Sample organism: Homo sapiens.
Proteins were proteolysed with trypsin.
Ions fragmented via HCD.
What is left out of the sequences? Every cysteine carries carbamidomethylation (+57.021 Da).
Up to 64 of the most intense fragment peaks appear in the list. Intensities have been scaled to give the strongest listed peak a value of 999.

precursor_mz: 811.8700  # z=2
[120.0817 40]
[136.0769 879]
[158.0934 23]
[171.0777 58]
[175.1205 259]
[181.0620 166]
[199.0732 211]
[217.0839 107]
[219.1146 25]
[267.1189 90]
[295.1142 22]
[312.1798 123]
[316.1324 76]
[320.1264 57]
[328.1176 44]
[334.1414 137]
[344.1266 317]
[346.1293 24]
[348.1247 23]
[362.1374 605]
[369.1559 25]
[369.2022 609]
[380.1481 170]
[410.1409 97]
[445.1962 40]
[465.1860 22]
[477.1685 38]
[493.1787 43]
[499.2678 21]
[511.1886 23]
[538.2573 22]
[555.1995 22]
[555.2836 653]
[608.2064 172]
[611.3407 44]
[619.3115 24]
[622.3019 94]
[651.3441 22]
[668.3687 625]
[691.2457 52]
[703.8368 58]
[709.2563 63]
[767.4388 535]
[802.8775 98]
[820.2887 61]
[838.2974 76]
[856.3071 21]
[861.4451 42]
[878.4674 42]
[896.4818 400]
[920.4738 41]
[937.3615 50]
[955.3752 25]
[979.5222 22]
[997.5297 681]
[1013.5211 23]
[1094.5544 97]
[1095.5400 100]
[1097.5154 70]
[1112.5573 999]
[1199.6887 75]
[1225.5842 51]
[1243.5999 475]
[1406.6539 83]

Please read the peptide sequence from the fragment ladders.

Neutral mass 1621.725 Da (precursor m/z 811.8700, 2+).

y-ion ladder, read starting at the C-terminus, from H2O plus a proton (19.018):
y1 175.1205: +156.1027 = R
y2 312.1798: +137.0593 = H
y3 369.2022: +57.0224 = G
y4 555.2836: +186.0814 = W
y5 668.3687: +113.0851 = L/I
y6 767.4388: +99.0701 = V
y7 896.4818: +129.0430 = E
y8 997.5297: +101.0479 = T
y9 1112.5573: +115.0276 = D
y10 1243.5999: +131.0426 = M
y11 1406.6539: +163.0540 = Y
Going from the last y ion to the whole peptide (MH+): 216.08 = a mass that would fit D + T, or E + S

From a start of one proton (1.007), the b ions read from the N-terminal end:
b2 217.0839: +216.0766 = a mass that would fit D + T, or E + S
b3 380.1481: +163.0642 = Y
b4 511.1886: +131.0405 = M
b? 856.3071: +345.1185 = a gap, not read here
b? 955.3752: +99.0681 = V

What the steps support is [gap 216.0766]YMDTEVLWGHR; they leave the rest open. L = Leu or Ile.

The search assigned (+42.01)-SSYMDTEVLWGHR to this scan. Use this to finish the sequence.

(+42.01)-SS accounts for the 216.0766 gap (calc. 216.075).
Peptide mass: 1621.719 Da (calculated).

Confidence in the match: 0.90
Fragment ions:
1112.5573	y9
136.0769	imm(Y)
997.5297	y8
555.2836	y4
668.3687	y5
369.2022	y3
362.1374	b3-H2O
767.4388	y6
1243.5999	y10
896.4818	y7
175.1205	y1
199.0732	b2-H2O
608.2064	b5-H2O
380.1481	b3
312.1798	y2
217.0839	b2
1095.5400	y9-NH3
410.1409	internal YMD
1094.5544	y9-H2O
622.3019	y10++
267.1189	internal YM-CO
1406.6539	y11
838.2974	b7-H2O
709.2563	b6-H2O
703.8368	y11++
1225.5842	y10-H2O
937.3615	b8-H2O
328.1176	internal DTE-H2O
493.1787	b4-H2O
878.4674	y7-H2O
445.1962	internal DTEV
477.1685	internal MDTE
955.3752	b8
346.1293	internal DTE
348.1247	internal MDT
158.0934	y1-NH3
511.1886	b4
538.2573	y4-NH3
295.1142	internal YM
651.3441	y5-NH3
979.5222	y8-H2O
499.2678	y8++
856.3071	b7